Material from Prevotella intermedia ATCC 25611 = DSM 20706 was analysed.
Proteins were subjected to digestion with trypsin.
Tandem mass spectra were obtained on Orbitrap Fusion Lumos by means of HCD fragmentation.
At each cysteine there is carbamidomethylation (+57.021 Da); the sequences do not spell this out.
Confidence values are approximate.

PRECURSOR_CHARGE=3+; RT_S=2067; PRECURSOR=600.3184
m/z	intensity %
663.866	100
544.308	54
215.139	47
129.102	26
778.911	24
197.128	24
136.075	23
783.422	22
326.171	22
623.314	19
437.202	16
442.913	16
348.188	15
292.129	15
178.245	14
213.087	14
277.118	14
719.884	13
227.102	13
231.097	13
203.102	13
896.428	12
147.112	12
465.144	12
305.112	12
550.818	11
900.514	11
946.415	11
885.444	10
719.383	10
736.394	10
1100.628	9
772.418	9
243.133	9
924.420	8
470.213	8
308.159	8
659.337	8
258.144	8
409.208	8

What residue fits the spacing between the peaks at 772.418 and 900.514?
Gap of 128.096 observed, consistent with residue mass 128.095 for lysine (K).

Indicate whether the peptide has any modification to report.
None to report.

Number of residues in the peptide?
16 amino acid residues.

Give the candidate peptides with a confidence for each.
ELTEPETVKLDPVSNK (almost certain)

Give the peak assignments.
129.10 y1-H2O+, 147.11 y1+, 197.13 int PV, 203.10 int TE-CO, 213.09 int DP, 215.14 a2+, 227.10 int EP, 231.10 int TE, 243.13 b2+, 326.17 b3-H2O+, 348.19 y3+, 544.31 y5+, 550.82 y10++, 659.34 y6+, 663.87 y12++, 719.38 y13-H2O++, 719.88 y13-H2O++ iso1, 772.42 y7+, 778.91 y14++, 900.51 y8+, 1100.63 y10+

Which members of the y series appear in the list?
y1, y3, y5, y6, y7, y8, y10, y12 and y14.

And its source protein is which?
Peptidase M6 (CUB97_03000, A0A2M8M7Z6), residues 386 to 401 (not unique: other genes encoding it, 10).

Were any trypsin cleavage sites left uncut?
The sequence shows 1: after K9.

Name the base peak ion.
The peak at m/z 663.866 is the ion y12++, which here means the last 12 residues (PETVKLDPVSNK), charge 2+.